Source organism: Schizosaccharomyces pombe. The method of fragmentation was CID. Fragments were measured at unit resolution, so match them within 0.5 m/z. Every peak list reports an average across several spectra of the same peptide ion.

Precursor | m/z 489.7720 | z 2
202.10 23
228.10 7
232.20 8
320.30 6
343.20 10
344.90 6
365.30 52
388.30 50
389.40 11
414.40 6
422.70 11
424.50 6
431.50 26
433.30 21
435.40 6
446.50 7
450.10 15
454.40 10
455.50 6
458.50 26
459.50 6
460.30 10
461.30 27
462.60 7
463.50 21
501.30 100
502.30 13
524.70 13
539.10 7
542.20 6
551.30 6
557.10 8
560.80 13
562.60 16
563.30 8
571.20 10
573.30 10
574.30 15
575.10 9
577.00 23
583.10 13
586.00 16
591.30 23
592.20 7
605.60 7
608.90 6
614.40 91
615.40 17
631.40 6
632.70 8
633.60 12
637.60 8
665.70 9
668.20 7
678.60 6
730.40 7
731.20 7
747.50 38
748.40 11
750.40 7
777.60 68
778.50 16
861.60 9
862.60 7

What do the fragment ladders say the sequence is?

The 2+ precursor ion, m/z 489.7720, has neutral mass 977.529 Da.

Series: y; read from: C-terminus; start: water plus a proton (19.018):
y2 232.20: +213.18 = possibly G + R, or N + V (order not shown)
y3 388.30: +156.10 = R
y4 501.30: +113.00 = L/I
y5 614.40: +113.10 = L/I
y6 777.60: +163.20 = Y
What remains between the final y ion and the whole peptide (MH+)? 200.94 = possibly N + S (order not shown)

b ladder, read from the N-terminal end, beginning with a proton (1.007):
b2 202.10: +201.09 = possibly N + S (order not shown)
b3 365.30: +163.20 = Y
b5 591.30: +226.00 = possibly E + P, or L/I + L/I (order not shown)
b6 747.50: +156.20 = R
b7 861.60: +114.10 = N
The whole peptide (MH+ - H2O) lies 98.93 above the last b ion, matching V

Result: <gap 201.09>YLLRNV, incomplete where a mass is shown. Leu and Ile weigh the same, so both are written L.

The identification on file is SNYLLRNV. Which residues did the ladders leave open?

SN accounts for the 201.09 gap (calc. 201.075).
Peptide mass: 977.529 Da (calculated).

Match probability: 99%
Assignments: 202.10 [b2], 232.20 [y2], 365.30 [b3], 388.30 [y3], 460.30 [b4-H2O], 461.30 [b4-NH3], 501.30 [y4], 502.30 [y4 M+1], 573.30 [b5-H2O], 574.30 [b5-NH3], 591.30 [b5], 592.20 [b5 M+1], 614.40 [y5], 615.40 [y5 M+1], 730.40 [b6-NH3], 747.50 [b6], 748.40 [b6 M+1], 777.60 [y6], 778.50 [y6 M+1], 861.60 [b7]